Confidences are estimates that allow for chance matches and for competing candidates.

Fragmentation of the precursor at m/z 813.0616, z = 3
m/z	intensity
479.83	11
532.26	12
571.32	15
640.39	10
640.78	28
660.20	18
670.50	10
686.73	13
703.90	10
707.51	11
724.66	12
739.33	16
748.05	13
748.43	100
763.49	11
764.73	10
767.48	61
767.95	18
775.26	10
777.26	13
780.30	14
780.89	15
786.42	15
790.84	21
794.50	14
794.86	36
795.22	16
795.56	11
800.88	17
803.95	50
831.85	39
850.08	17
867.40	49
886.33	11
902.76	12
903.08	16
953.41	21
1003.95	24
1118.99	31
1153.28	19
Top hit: TVETTTAAEPSAEGAHLEAGAQPAK
Match confidence: 90%
Mods: none; Formula: C102H165N29O40; Error: -5.7 ppm; Matched intensity: 37%; Protein: ubiquitinyl hydrolase 1 (AB1Y20_003881, A0AB34J7J5); Location: 1928-1952; Taxon: Prymnesium parvum; Observed mass: 2436.163 Da; Order taken from the database: T1-V2, E3-T4, S11-H16, L17-A19, G20-K25
Peak annotations: 571.32: y(6)+; 479.83: y(15)+++; 767.48: y(16)++ +P; 831.85: y(17)++ +E; 867.40: y(18)++ +A; 903.08: y(19)++ +A; 1003.95: y(21)++ +TT; 1118.99: y(23)++ +ET; 532.26: b(5)+; 775.26: b(8)+ +TAA; 777.26: b(16)++; 886.33: b(9)-H2O+; 953.41: y(20)++ or b(20)-H2O++

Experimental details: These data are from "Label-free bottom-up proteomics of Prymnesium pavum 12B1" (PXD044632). Material from Prymnesium parvum was analysed. Recorded for this sample: strain: 12B1; material: lyophilized cell pellet; extract: tryptic peptides (urea/SDS lysate). The sample was digested using trypsin. Run on Orbitrap Fusion, fragmented with CID. Fragment m/z values are accurate only to about 0.5.